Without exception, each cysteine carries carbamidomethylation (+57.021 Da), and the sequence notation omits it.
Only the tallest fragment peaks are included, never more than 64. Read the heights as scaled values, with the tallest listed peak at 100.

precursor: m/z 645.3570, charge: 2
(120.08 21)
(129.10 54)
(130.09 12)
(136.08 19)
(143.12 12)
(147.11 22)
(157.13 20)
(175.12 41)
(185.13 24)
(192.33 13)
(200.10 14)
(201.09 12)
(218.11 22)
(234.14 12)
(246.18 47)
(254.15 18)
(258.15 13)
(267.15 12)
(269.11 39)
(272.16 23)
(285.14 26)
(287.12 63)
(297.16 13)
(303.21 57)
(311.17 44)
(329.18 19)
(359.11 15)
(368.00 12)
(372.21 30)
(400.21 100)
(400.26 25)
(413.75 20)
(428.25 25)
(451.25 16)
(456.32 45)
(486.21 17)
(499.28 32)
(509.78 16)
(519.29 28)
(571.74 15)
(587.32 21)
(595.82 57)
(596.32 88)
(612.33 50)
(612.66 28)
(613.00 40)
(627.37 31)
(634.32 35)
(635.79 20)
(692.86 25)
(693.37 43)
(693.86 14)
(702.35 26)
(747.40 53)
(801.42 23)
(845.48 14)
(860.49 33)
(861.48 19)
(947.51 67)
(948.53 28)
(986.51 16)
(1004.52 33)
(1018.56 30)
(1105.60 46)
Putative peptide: LASASLLDTDKR
Estimated confidence: 0.99
Not ruled out: n/a
Formula: C54H96N16O20 | Theoretical neutral mass: 1288.6987 Da | Matched intensity: 26% | Bond coverage: 9 of 11 | Protein match: Protein AATF (AATF, Q9NY61) | Protein positions: 59-70 | Order not shown by the fragments: L1-A2, T9-D10
Fragment annotation: a(2) 157.13, y(1) 175.12, b(2) 185.13, b(3)-H2O 254.15, b(3) 272.16, y(2) 303.21, y(9)++ 509.78, y(4) 519.29, y(5) 634.32, y(6) 747.40, y(7) 860.49, y(8) 947.51, y(9) 1018.56, y(10) 1105.60

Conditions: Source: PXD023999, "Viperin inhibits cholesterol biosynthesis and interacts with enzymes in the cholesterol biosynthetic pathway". Sample source (organism): Homo sapiens. The study asks how the antiviral protein viperin affects cholesterol biosynthesis and which proteins it binds. FLAG-tagged viperin or empty vector was expressed in HEK293T cells, and anti-FLAG immunoprecipitates were analysed by label-free proteomics in triplicate to define the viperin interactome. Conditions of this sample: strain: HEK293T; material: cells; genotype: 3x-FLAG-viperin overexpression; treatment: anti-FLAG pull-down; extract: anti-FLAG immunoprecipitation. Peptides were generated by digestion with trypsin. Peptides were fragmented with HCD and the spectra were recorded on Orbitrap Fusion.